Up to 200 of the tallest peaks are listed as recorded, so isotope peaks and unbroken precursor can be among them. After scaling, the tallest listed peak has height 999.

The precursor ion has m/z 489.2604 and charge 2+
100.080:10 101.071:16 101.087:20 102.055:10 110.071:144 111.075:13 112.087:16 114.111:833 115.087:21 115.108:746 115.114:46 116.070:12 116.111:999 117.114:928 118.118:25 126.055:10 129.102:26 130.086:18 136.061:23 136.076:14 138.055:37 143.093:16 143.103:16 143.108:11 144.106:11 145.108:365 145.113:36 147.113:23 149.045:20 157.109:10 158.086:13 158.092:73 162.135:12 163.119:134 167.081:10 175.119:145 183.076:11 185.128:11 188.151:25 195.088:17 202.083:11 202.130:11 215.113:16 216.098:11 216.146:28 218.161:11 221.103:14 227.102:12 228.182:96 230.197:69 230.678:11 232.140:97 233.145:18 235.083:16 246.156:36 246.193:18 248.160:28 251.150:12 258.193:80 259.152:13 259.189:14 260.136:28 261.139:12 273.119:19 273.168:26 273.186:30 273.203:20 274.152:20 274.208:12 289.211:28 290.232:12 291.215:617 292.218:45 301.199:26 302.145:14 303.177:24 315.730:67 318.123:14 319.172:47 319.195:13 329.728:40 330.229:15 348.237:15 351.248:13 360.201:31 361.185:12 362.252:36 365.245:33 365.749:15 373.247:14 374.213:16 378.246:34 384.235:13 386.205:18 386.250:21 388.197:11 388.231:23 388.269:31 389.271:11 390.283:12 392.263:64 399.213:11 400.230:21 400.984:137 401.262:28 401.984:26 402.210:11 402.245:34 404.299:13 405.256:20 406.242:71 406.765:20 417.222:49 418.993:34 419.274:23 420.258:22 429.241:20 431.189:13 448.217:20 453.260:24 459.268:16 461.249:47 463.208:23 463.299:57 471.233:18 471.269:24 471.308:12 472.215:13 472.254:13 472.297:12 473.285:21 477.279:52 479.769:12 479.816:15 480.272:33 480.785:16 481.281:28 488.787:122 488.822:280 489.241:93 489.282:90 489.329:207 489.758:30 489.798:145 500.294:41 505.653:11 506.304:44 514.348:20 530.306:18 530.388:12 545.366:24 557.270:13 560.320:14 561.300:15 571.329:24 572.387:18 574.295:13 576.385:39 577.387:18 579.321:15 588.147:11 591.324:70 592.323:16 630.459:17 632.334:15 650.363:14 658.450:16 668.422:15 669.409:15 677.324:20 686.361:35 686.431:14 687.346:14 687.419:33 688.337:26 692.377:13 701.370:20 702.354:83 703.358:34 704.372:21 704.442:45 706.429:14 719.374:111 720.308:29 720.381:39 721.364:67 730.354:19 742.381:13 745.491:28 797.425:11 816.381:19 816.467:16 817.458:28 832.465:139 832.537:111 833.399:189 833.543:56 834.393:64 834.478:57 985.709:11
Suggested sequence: [+144.1021]-NSAIESGR - 90%
Chemical formula: C36[13C]3H68N13[15N]O15
Calculated mass: 976.5060 Da
Matched intensity: 44%
Bonds covered: 7 of 7
Source protein: Myeloid leukemia factor 1 (Mlf1, Q9QWV4)
Location: 239-246
Species: Mus musculus
Measured neutral mass: 976.506 Da
Residues whose order the peaks leave open: none
Peak labels: 102.055 is imm E, 112.087 is imm R-NH3, 114.111 is tag reporter, 115.108 is tag reporter, 115.114 is tag reporter, 116.111 is tag reporter, 117.114 is tag reporter, 118.118 is tag reporter isotope, 145.108 is whole tag, 157.109 is y1-H2O, 158.092 is y1-NH3, 175.119 is y1, 215.113 is y2-NH3, 216.098 is y4-NH3++, 232.140 is y2, 233.145 is y2 isotope, 259.152 is b1, 302.145 is y3-NH3, 319.172 is y3, 399.213 is b3-H2O, 417.222 is b3, 431.189 is y4-NH3, 448.217 is y4, 530.306 is b4, 561.300 is y5, 632.334 is y6, 701.370 is y7-H2O, 702.354 is y7-NH3, 703.358 is y7-NH3 isotope, 719.374 is y7, 720.381 is y7 isotope

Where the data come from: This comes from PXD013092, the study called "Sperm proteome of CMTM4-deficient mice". The sample comes from Mus musculus. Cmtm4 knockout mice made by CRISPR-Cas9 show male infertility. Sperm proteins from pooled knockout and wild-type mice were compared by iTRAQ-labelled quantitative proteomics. Recorded for this sample: material: sperm; itraq mix: Cmtm4 knockout and wild type. Enzymatic digestion was performed using trypsin. The mass spectrometer used for acquisition was Q Exactive.